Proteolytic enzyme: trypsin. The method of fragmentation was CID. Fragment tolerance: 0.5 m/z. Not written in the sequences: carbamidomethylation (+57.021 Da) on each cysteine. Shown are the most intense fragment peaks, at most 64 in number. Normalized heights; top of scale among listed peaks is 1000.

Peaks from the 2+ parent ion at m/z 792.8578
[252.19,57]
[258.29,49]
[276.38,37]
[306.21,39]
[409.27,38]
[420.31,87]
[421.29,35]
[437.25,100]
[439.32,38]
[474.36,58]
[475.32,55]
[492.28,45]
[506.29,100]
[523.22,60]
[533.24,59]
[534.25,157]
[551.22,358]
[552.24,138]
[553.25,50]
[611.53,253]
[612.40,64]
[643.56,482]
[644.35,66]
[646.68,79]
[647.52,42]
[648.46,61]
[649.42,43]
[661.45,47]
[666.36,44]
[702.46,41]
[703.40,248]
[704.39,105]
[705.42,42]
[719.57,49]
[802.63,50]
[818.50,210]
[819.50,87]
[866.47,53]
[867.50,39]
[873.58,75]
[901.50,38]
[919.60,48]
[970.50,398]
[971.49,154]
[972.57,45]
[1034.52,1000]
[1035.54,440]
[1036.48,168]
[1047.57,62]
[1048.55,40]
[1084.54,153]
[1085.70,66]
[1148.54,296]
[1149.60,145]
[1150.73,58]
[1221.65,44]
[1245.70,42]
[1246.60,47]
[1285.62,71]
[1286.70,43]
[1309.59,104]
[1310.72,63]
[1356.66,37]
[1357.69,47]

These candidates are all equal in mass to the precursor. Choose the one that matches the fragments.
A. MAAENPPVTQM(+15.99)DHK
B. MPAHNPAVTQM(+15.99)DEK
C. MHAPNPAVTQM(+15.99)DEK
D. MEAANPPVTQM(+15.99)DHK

Choose B, MPAHNPAVTQM(+15.99)DEK.

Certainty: 99%
Assigned peaks: a4 = 409.27, b4 = 437.25, a5 = 523.22, b5-H2O = 533.24, b5-NH3 = 534.25, b5 = 551.22, b5 M+1 = 552.24, y11++ = 643.56, b6 = 648.46, y5 = 666.36, b7-NH3 = 702.46, b8 = 818.50, b8 M+1 = 819.50, y7 = 866.47, b9-H2O = 901.50, y9 = 1034.52, y9 M+1 = 1035.54, b10 = 1047.57, b10 M+1 = 1048.55, y10 = 1148.54, y10 M+1 = 1149.60, y11 = 1285.62, y11 M+1 = 1286.70, b12 = 1309.59, b12 M+1 = 1310.72, y12 = 1356.66